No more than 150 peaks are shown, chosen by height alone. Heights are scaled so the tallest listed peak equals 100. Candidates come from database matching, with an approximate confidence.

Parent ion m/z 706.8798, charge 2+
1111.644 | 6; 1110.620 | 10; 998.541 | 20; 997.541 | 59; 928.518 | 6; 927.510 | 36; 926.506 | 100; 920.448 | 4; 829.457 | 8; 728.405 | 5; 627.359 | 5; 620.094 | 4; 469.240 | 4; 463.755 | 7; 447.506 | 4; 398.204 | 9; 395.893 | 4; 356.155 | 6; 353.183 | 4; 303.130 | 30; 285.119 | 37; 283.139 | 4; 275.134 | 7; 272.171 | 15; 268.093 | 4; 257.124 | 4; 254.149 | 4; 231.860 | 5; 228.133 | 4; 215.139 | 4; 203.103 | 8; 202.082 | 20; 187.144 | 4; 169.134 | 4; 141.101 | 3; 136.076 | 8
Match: SNTIAPTTGQGIPR
Probability correct: 0.99
Mods: none
Theoretical neutral mass: 1411.7419 Da
Bond coverage: 8 of 13
Measured neutral mass: 1411.745 Da
Residues whose order the peaks leave open: S1-N2, G9-I12, P13-R14
Fragment ions: TI-CO internal (187.144) | b2 (202.082) | TT internal (203.103) | TI internal (215.139) | y2 (272.171) | a3 (275.134) | b3-H2O (285.119) | b3 (303.130) | b4-H2O (398.204) | y9++ (463.755) | b5-H2O (469.240) | y6 (627.359) | y7 (728.405) | y8 (829.457) | y9 (926.506) | y9 isotope (927.510) | y9 2nd isotope (928.518) | y10 (997.541) | y10 isotope (998.541) | y11 (1110.620)

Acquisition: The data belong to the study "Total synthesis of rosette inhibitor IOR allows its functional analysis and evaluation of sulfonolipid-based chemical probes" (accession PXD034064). Proteins were digested with trypsin.